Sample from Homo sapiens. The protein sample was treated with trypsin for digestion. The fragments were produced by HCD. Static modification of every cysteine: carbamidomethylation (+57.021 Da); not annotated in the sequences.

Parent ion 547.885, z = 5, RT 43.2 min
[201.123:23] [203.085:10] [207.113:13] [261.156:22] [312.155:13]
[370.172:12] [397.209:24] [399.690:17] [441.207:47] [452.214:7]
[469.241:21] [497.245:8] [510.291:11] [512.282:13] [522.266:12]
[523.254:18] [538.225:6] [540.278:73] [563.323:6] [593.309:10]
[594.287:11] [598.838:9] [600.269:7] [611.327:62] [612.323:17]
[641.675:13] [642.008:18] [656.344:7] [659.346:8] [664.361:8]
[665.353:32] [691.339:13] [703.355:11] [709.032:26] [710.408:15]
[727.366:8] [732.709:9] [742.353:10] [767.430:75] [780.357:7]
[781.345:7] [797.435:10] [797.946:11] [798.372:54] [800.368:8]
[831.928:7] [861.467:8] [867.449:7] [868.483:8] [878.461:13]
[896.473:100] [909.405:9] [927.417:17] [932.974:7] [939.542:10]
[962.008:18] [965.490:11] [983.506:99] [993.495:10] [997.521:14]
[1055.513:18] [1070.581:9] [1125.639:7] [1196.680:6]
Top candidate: APGTNVAMASNQAVRIVKEPTSHDNK
Probability correct: 90%
Not ruled out: -
Theoretical neutral mass: 2734.3821 Da
Bond coverage: 12 of 25
Organism: Homo sapiens
Measured neutral mass: 2734.389 Da
Stretches of unproven order: A1-N5, S10-N11, A13-V17, P20-T21, S22-D24, N25-K26
Labelled peaks: 203.085 internal AM | 261.156 y2 | 370.172 internal PGTN | 399.690 y7^2+ | 441.207 b5 | 469.241 internal PGTNV | 512.282 a6 | 522.266 b6-H2O | 523.254 b6-NH3 | 538.225 internal PTSHD | 540.278 b6 | 593.309 b7-H2O | 594.287 b7-NH3 | 600.269 y5 | 641.675 y17^3+ | 642.008 y17^3+ iso1 | 665.353 y18^3+ | 709.032 y19^3+ | 732.709 y20^3+ | 742.353 b8 | 780.357 y7-H2O | 781.345 y7-NH3 | 797.435 y14^2+ | 798.372 y7 | 831.928 b17-H2O^2+ | 861.467 y15^2+ | 896.473 b18-NH3^2+ | 909.405 y8-H2O | 927.417 y8 | 962.008 y17^2+ | 997.521 y18^2+ | 1055.513 y9